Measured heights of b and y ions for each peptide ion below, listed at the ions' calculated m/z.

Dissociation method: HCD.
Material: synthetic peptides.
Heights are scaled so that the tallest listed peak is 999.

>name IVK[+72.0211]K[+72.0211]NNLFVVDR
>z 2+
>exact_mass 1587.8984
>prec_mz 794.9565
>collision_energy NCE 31
175.1190: 999 = y1
976.5211: 863 = y8
213.1598: 862 = b2
389.2143: 789 = y3
1176.6372: 774 = y9
413.2758: 658 = b3
635.3511: 571 = y5
488.2827: 483 = y4
1376.7533: 448 = y10
290.1459: 395 = y2
688.8802: 297 = y10++
862.4781: 284 = y7
738.4145: 139 = y11++
727.4349: 134 = b5
613.3920: 68 = b4
954.5618: 54 = b7
841.4778: 42 = b6
551.3188: 21 = b8++
421.2425: 16 = b6++
1101.6302: 12 = b8
1200.6987: 8 = b9
//

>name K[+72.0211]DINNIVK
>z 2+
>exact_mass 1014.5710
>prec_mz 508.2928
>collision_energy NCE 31
147.1128: 999 = y1
815.4622: 559 = y7
316.1503: 428 = b2
700.4352: 410 = y6
246.1812: 328 = y2
657.3203: 305 = b5
587.3511: 282 = y5
429.2344: 156 = b3
770.4043: 153 = b6
473.3082: 125 = y4
543.2773: 92 = b4
359.2653: 51 = y3
329.1638: 34 = b5++
350.7213: 8 = y6++
869.4727: 6 = b7
//

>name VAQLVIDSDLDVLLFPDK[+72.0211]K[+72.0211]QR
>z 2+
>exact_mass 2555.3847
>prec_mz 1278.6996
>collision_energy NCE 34
915.4894: 999 = y6
1062.5579: 569 = y7
299.1714: 488 = b3
703.4097: 470 = y4
412.2554: 384 = b4
1175.6418: 271 = y8
511.3239: 212 = b5
1288.7260: 204 = y9
175.1190: 177 = y1
624.4079: 97 = b6
171.1128: 85 = b2
//

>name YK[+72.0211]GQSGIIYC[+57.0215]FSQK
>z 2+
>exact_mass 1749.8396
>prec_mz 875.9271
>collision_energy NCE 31
364.1867: 999 = b2
421.2082: 361 = b3
362.2034: 353 = y3
509.2718: 313 = y4
147.1128: 181 = y1
275.1714: 128 = y2
549.2667: 121 = b4
1115.5554: 84 = y9
1387.6675: 58 = y12
806.4043: 57 = b7
919.4883: 52 = b8
636.2988: 44 = b5
1242.5823: 26 = b10
693.3203: 23 = b6
460.2478: 16 = b8++
1082.5516: 9 = b9
802.8743: 8 = b13++
738.8450: 5 = b12++
794.3954: 2 = y13++
//

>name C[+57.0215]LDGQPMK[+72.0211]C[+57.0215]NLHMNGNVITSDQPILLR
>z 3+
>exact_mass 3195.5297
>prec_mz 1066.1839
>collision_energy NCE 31
446.1704: 999 = b4
175.1190: 777 = y1
1042.5891: 739 = y9
739.4825: 597 = y6
611.4239: 534 = y5
1155.6732: 362 = y10
941.5414: 349 = y8
288.2030: 245 = y2
401.2871: 170 = y3
1511.7163: 162 = b26++
854.5094: 153 = y7
1807.9484: 132 = y16
904.4778: 125 = y16++
1539.8489: 107 = y14
1425.8060: 89 = y13
574.2290: 72 = b5
471.2744: 66 = y8++
1254.7416: 63 = y11
961.0198: 62 = y17++
1670.8894: 47 = y15
1342.0902: 43 = b23++
514.3712: 35 = y4
914.8835: 30 = b15++
1162.4690: 22 = b9
1018.0413: 20 = y18++
1276.5118: 19 = b10
802.3222: 9 = b7
1398.6322: 8 = b24++
886.3728: 7 = b14++
//